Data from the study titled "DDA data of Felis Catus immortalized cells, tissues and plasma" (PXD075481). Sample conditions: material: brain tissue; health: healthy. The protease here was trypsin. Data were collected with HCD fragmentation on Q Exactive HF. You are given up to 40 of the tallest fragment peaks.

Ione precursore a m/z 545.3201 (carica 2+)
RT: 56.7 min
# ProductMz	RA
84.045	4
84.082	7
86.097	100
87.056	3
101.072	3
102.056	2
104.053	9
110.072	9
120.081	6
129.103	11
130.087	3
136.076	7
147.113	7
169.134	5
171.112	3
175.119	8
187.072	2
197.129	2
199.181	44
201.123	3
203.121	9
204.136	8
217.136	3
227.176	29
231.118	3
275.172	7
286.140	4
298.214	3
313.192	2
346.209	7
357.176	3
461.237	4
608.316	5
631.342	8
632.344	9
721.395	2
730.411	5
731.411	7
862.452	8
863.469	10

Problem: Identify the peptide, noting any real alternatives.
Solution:
#1 LIAALGAYAAR (0.99)

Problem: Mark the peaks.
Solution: y1 = 175.12, y6 = 608.32, y7 = 721.40, y9 = 863.47, b2 = 227.18, b3 = 298.21, a2 = 199.18, int(LG) = 171.11, L/I immonium = 86.10, Y immonium = 136.08
Another precursor seems to contribute: KQMRILMVGLDAAGK, 3+, precursor 544.31. Ions: y1 = 147.11, y2 = 204.14, y3 = 275.17, y4 = 346.21, y5 = 461.24, y7 = 631.34, y8 = 730.41